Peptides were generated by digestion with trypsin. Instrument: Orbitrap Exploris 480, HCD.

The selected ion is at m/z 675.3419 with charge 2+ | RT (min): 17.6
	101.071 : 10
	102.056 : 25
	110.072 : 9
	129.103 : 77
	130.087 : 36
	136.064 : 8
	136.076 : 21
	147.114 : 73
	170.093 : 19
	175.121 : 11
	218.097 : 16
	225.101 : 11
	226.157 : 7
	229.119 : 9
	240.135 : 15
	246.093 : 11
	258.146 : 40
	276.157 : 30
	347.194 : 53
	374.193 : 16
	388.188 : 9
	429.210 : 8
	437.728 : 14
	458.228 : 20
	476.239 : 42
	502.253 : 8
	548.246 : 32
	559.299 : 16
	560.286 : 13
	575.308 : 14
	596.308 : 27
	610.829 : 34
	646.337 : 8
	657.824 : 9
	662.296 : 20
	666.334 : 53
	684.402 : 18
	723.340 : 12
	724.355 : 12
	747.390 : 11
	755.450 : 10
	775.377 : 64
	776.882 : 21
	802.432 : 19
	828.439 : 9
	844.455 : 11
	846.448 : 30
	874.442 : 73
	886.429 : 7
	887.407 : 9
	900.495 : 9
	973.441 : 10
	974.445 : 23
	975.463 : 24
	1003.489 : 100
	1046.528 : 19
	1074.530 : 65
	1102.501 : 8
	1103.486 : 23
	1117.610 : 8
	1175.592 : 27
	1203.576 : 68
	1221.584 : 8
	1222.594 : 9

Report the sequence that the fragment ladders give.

The neutral mass is 1348.669 Da for the 2+ precursor at m/z 675.3419.

In the y series, reading runs from the C-terminus and begins at water plus a proton (19.018):
y1 147.114: +128.096 = K
y2 276.157: +129.043 = E
y3 347.194: +71.037 = A
y4 476.239: +129.045 = E
y5 575.308: +99.069 = V
y7 802.432: +227.124 = a gap consistent with A + R, or L/I + N, or Q + V
End of the y ladder to MH+: 547.24 = a gap, not read here

b ladder, read from the N-terminal end, beginning with a proton (1.007):
b 548.246: +547.239 = a gap, not read here
b 662.296: +114.050 = N
b 775.377: +113.081 = L/I
b 874.442: +99.065 = V
b 1003.489: +129.047 = E
b 1074.530: +71.041 = A
b 1203.576: +129.046 = E
MH+ minus water minus the last b ion: 128.09 = K

These singly charged ions give only part of the sequence: [547.239 Da]NLVEAEK. Each L may be isoleucine.

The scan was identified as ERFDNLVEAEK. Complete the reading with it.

ERFD weighs 547.239, for the gap of 547.239.
The peptide's calculated mass is 1348.662 Da.

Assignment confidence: high, 99%
Annotated peaks: {"a1+": 102.056, "y1-H2O+": 129.103, "y1-NH3+": 130.087, "y1+": 147.114, "int(VE)": 229.119, "y2-H2O+": 258.146, "y2+": 276.157, "y3+": 347.194, "b6++": 388.188, "b7-NH3++": 429.210, "b7++": 437.728, "y4-H2O+": 458.228, "y4+": 476.239, "b8++": 502.253, "b4+": 548.246, "y5+": 575.308, "y10++": 610.829, "b5+": 662.296, "prec-H2O++": 666.334, "b6+": 775.377, "y7+": 802.432, "a7+": 846.448, "b7+": 874.442, "b8+": 1003.489, "y9-H2O+": 1046.528, "b9+": 1074.530, "b10+": 1203.576}